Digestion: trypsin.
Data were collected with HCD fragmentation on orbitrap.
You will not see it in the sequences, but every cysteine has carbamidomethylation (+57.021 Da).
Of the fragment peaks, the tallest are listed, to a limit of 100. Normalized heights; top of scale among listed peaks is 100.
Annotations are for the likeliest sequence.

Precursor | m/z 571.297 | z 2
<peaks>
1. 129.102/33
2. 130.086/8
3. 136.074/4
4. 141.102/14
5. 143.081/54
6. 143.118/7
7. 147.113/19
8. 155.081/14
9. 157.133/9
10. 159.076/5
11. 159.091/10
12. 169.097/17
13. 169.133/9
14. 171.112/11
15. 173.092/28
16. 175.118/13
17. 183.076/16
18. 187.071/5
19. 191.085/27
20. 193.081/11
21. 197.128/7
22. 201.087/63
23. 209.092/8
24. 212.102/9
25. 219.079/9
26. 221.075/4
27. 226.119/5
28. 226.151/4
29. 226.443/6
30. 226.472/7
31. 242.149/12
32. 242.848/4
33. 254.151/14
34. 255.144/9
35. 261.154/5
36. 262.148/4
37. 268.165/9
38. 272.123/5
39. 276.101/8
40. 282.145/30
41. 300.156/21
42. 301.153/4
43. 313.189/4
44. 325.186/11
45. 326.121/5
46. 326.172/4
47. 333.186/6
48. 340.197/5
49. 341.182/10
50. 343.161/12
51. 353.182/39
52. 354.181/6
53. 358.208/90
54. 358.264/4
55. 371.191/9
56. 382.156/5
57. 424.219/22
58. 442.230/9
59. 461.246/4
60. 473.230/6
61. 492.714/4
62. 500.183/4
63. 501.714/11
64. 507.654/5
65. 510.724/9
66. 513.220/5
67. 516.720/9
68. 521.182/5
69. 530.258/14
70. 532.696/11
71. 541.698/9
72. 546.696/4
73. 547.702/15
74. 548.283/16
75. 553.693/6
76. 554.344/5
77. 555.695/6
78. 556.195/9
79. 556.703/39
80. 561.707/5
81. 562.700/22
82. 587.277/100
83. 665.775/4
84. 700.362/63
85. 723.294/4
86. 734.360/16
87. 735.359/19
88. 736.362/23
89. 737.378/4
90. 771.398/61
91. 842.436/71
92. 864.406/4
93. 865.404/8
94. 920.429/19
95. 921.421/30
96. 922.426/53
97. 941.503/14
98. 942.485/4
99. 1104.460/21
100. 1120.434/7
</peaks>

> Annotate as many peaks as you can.
- y1+, 147.113
- y2+, 261.154
- y3+, 358.208
- y4+, 473.230
- y5+, 530.258
- y6+, 587.277
- y7+, 700.362
- y8+, 771.398
- y9+, 842.436
- y10+, 941.503
- b2+, 201.087
- b3+, 300.156
- b4+, 371.191
- b5+, 442.230
- y1-H2O+, 129.102
- y1-NH3+, 130.086
- y3-H2O+, 340.197
- y3-NH3+, 341.182
- b2-H2O+, 183.076
- b3-H2O+, 282.145
- b4-H2O+, 353.182
- b5-H2O+, 424.219
- a2+, 173.092
- int(AA), 143.081
- int(AV-CO), 143.118
- int(AV), 171.112
- int(PN), 212.102
- int(AVA), 242.149
- int(AVAA), 313.189
- int(LGGD), 343.161

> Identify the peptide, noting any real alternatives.
EAVAALGGDPNK
P(correct): 0.99